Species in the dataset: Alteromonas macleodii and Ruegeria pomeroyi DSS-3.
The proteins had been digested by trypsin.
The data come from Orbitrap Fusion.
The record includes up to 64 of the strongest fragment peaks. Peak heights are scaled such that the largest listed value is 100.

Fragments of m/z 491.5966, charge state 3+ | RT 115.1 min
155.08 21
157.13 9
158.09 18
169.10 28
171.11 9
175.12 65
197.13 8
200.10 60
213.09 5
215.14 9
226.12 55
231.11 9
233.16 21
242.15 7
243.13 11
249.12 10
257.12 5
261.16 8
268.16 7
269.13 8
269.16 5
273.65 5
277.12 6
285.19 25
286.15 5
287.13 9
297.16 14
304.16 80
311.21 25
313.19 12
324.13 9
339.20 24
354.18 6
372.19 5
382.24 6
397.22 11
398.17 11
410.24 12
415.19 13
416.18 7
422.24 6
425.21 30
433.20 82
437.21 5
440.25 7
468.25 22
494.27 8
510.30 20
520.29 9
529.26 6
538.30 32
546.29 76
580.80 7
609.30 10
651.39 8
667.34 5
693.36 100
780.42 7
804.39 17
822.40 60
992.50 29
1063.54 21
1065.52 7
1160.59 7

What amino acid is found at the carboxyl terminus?
R, arginine.

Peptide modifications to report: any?
Modifications to report: none.

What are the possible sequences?
AGALPAGLEFLEER
Confidence in the match: 99%

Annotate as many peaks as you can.
158.09 (y_1-NH3), 169.10 (int PA), 171.11 (int GL), 175.12 (y_1), 200.10 (b_3), 215.14 (int LE-CO), 226.12 (int PAG), 233.16 (int FL-CO), 242.15 (int GAL), 243.13 (int LE), 249.12 (int EF-CO), 261.16 (int FL), 273.65 (y_4^2+), 277.12 (int EF), 285.19 (a_4), 286.15 (y_2-H2O), 287.13 (y_2-NH3), 304.16 (y_2), 313.19 (b_4), 339.20 (int GALP), 382.24 (a_5), 410.24 (b_5), 415.19 (y_3-H2O), 416.18 (y_3-NH3), 433.20 (y_3), 468.25 (y_7^2+), 510.30 (a_7), 520.29 (b_7-H2O), 529.26 (y_4-NH3), 538.30 (b_7), 546.29 (y_4), 580.80 (y_10^2+), 651.39 (b_8), 693.36 (y_5), 780.42 (b_9), 804.39 (y_6-H2O), 822.40 (y_6), 992.50 (y_8), 1063.54 (y_9), 1160.59 (y_10)

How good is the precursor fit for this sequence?
Calculated m/z: 491.5963; error: +0.6 ppm.

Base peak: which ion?
The signal at m/z 693.36 corresponds to y_5, namely the last 5 residues (FLEER), charge 1+.

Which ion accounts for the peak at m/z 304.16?
m/z 304.16 is due to y_2, that is, the last 2 residues (ER), charge 1+.

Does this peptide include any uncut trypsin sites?
There are none.